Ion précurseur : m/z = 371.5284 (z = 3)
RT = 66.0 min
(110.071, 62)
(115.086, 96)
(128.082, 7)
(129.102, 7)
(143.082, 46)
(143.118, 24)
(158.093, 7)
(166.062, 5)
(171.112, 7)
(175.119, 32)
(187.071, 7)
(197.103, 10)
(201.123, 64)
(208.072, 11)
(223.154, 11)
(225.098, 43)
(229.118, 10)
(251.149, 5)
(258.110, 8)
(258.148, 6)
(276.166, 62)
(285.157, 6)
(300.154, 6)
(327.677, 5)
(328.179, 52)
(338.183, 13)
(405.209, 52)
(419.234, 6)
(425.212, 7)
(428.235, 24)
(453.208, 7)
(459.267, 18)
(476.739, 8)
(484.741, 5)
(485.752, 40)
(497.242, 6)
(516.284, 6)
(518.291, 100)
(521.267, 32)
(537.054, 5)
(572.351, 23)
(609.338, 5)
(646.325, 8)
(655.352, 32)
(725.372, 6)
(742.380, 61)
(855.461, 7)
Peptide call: AADLSHIETR (confident, 99%)
Formula: C46H77N15O17
Calculated mass: 1111.5622 Da
Bonds covered: 9 of 9
Protein match: Malate dehydrogenase, mitochondrial (Mdh2, P08249)
Residues: 65-74
Order not fixed by the main ion series: none
Marked peaks:
518.29	y4
115.09	a2
201.12	int(LS)
276.17	y2
110.07	Imm-H
742.38	y6
405.21	y3
328.18	y5 2+
143.08	b2
225.10	int(SH)
485.75	y8 2+
655.35	y5
521.27	y9 2+
175.12	y1
428.24	y7 2+
338.18	int(LSH)
223.15	int(HI-CO)
229.12	int(DL)
197.10	int(SH-CO)
258.11	b3
476.74	y8-H2O 2+
158.09	y1-NH3
187.07	int(AD)
855.46	y7
453.21	int(DLSH)
419.23	y7-H2O 2+
300.15	int(ADL)
251.15	int(HI)

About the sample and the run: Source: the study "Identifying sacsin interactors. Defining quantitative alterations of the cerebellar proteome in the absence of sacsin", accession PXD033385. Organisms in this study: Homo sapiens and Mus musculus. Sample conditions: strain: C57BL/6; material: cerebellum; genotype: wild type; extract: whole tissue lysate (8 M urea); method: Orbitrap Exploris 480. Protease for the digest: trypsin. Fragmentation | HCD.